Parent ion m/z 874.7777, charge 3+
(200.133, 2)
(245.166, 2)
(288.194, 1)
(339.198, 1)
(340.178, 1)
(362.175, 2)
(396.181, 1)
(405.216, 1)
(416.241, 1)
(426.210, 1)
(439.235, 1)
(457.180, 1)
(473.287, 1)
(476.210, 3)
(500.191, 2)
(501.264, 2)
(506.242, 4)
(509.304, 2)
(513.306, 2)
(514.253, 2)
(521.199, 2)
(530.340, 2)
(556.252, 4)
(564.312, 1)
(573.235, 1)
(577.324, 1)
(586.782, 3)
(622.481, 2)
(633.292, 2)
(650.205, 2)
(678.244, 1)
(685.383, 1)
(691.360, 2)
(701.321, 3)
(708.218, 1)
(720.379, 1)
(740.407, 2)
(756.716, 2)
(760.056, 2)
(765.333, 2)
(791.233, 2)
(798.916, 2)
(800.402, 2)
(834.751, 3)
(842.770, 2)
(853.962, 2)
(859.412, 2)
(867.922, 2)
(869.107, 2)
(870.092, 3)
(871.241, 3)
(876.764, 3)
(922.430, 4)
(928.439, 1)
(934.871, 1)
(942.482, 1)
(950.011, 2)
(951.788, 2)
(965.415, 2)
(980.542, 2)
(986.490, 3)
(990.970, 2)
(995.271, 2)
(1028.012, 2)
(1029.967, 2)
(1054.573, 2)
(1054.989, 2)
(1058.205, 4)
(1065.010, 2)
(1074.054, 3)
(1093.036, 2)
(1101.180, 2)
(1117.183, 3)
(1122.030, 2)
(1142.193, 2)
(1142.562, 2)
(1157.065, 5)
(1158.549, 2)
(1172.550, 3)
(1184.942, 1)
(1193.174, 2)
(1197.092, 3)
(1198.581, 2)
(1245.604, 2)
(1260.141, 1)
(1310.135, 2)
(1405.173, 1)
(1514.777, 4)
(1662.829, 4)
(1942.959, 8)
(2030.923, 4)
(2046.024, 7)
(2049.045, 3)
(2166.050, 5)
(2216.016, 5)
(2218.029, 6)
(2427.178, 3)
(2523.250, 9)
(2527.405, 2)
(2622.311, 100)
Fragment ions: 691.360: y6 | 922.430: y9 +GSS | 1028.012: y19^2 | 1157.065: y21^2 +EE | 2523.250: y23 +PL | 2166.050: y20-18 | 869.107: precursor-17^3 | 2622.311: precursor
Sequences that fit:
#1 VPLEELSEDPIVEHLGSSTEEGKK	60%

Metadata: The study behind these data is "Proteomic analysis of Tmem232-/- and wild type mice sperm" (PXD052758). The sample is from Mus musculus. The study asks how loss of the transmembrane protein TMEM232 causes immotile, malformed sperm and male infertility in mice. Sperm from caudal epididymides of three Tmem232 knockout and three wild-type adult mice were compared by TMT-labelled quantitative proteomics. The sample: material: sperm from caudal epididymis; time: 8 weeks old; multiplexed genotypes: Tmem232 knockout and wild type. Proteolysis was carried out with trypsin. Tandem mass spectra were obtained on timsTOF Pro. The software merged each recognised isotope cluster into one peak at charge 1.